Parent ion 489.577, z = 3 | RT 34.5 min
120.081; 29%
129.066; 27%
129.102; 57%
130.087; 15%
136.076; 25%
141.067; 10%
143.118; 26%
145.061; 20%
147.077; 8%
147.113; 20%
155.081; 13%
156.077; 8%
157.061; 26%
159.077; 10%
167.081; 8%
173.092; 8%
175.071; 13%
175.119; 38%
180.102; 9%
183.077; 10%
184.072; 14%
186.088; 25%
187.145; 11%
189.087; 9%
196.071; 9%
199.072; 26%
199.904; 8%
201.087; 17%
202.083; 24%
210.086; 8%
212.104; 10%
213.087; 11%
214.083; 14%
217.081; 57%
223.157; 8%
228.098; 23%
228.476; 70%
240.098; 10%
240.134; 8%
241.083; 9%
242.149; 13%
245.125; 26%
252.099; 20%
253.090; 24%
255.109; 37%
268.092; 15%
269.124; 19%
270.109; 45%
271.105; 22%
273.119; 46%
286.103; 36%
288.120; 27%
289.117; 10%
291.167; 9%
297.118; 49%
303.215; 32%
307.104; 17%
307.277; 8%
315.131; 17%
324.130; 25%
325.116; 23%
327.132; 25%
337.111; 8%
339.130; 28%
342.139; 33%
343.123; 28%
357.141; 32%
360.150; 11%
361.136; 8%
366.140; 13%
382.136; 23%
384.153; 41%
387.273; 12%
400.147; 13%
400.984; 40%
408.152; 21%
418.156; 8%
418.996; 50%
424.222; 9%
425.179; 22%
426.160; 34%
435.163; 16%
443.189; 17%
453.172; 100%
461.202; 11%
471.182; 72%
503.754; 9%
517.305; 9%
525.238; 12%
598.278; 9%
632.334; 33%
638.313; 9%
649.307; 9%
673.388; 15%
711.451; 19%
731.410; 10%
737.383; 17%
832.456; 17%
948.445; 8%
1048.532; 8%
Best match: GTIM(ox)DTTVDVDKR
Probability correct: 0.90
Modified residues: oxidation on M4; Elemental formula: C59H103N17O24S; Theoretical neutral mass: 1465.7083 Da; Share of listed intensity explained: 8%; Cleavages seen: 8 of 12; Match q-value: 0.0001; From protein: Dehydrogenase/reductase SDR family member 7B (DHRS7B, Q6IAN0); Protein positions: 149-161; Observed mass: 1465.709 Da; Stretches of unproven order: G1-T2, I3-M4, D5-T6, V10-D11
Labelled peaks: [(175.119, "y1"), (632.334, "y5"), (303.215, "y2"), (832.456, "y7"), (141.067, "b2-18"), (159.077, "b2"), (731.410, "y6"), (517.305, "y4"), (1048.532, "y9")]

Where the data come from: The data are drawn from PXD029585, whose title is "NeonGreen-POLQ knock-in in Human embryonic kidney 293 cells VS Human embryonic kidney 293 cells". Species of origin: Homo sapiens. Sample details: strain: HEK-293T; material: nuclear extract; extract: mNeonGreen-Trap immunoprecipitation. enzyme=trypsin. Acquisition details: instrument Orbitrap Exploris 480, fragmentation HCD.